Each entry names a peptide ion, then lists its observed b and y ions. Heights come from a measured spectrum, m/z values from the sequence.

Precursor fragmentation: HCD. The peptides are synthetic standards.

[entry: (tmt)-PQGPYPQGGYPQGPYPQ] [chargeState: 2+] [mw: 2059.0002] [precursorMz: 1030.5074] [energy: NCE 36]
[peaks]
147.076, 16 <y1>
244.129, 100 <y2>
407.193, 4 <y3>
455.282, 12 <b2>
504.245, 2 <y4>
512.303, 9 <b3>
561.267, 5 <y5>
609.356, 2 <b4>
772.419, 24 <b5>
786.378, 6 <y7>
997.530, 5 <b7>
1054.552, 3 <b8>
1111.573, 10 <b9>
1274.637, 11 <b10>
1499.748, 2 <b12>

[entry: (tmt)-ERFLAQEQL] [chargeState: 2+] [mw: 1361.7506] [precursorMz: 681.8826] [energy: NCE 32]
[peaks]
132.102, 5 <y1>
260.160, 13 <y2>
359.213, 7 <b1>
388.237, 6 <b4++>
389.203, 3 <y3>
423.755, 10 <b5++>
487.785, 30 <b6++>
515.314, 7 <b2>
517.262, 2 <y4>
552.306, 82 <b7++>
588.299, 1 <y5>
616.335, 100 <b8++>
775.466, 6 <b4>
846.503, 8 <b5>
974.562, 13 <b6>
1004.552, 3 <y8>
1103.605, 15 <b7>
1231.663, 2 <b8>

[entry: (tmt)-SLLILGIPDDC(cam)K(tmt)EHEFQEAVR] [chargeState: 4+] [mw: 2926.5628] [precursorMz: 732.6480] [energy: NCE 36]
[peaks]
175.119, 10 <y1>
317.202, 3 <b1>
345.224, 5 <y3>
430.286, 12 <b2>
474.267, 2 <y4>
508.251, 3 <y8++>
543.370, 49 <b3>
554.614, 2 <y11+++>
592.956, 5 <y12+++>
602.326, 3 <y5>
631.298, 2 <y13+++>
656.454, 59 <b4>
663.649, 39 <y14+++>
749.394, 12 <y6>
751.402, 3 <y10++>
769.539, 14 <b5>
826.560, 75 <b6>
831.417, 15 <y11++>
878.437, 10 <y7>
888.930, 14 <y12++>
939.644, 8 <b7>
946.444, 8 <y13++>
994.970, 100 <y14++>
1015.496, 7 <y8>
1051.512, 2 <y15++>
1080.023, 12 <y16++>
1136.565, 4 <y17++>
1144.538, 3 <y9>

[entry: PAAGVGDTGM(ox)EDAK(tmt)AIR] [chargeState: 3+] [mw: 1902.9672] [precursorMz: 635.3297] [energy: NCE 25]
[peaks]
169.097, 100 <b2>
175.119, 19 <y1>
240.134, 45 <b3>
288.203, 2 <y2>
297.156, 52 <b4>
358.753, 1 <y4++>
359.240, 3 <y3>
394.271, 32 <y5++>
396.224, 22 <b5>
451.785, 6 <y6++>
453.246, 2 <b6>
516.306, 3 <y7++>
568.273, 5 <b7>
589.824, 1 <y8++>
618.334, 10 <y9++>